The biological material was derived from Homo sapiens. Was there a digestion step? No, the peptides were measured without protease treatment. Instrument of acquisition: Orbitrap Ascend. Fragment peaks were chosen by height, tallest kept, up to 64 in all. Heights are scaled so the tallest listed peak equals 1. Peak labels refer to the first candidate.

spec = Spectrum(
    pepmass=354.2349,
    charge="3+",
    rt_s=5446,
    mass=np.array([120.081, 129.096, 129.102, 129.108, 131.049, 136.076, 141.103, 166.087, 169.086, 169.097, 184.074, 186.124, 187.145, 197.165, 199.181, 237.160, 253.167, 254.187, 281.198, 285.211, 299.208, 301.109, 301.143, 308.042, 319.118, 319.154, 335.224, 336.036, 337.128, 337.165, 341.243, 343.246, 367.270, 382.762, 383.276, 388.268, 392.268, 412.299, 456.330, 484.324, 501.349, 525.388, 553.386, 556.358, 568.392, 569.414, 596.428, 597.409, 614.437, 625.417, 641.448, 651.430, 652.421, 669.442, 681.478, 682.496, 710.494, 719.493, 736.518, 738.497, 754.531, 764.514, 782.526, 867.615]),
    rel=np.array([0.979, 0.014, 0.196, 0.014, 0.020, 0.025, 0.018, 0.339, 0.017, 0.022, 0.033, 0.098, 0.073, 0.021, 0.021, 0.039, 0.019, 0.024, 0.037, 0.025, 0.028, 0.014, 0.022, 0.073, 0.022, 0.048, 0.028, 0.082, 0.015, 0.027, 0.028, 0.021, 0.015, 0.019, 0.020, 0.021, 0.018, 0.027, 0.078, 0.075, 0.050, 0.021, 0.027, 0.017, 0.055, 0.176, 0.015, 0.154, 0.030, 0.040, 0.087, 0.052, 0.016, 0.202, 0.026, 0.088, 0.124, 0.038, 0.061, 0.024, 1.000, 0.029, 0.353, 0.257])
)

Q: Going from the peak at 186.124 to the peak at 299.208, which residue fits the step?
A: The difference is 113.084, which corresponds to leucine or isoleucine (L/I), residue mass 113.084.

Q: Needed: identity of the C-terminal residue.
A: Phenylalanine (F).

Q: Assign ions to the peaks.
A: y1 166.087; b2 186.124; b3 299.208; b5 568.392; b6 669.442; b6(2+) 335.224; b7 782.526; b2-17 169.097; b3-18 281.198; b3-18(2+) 141.103; b6-18 651.430; b6-17 652.421; b7-18 764.514; b7-18(2+) 382.762; a6 641.448; a7 754.531; int(LLR) 383.276; int(LLRT) 484.324; imm F 120.081

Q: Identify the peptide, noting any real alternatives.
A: GKLLRTILF, 0.99

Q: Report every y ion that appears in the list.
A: y1.

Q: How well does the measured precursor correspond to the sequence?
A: Using the theoretical m/z of 354.2341, one obtains an error of +2.3 ppm.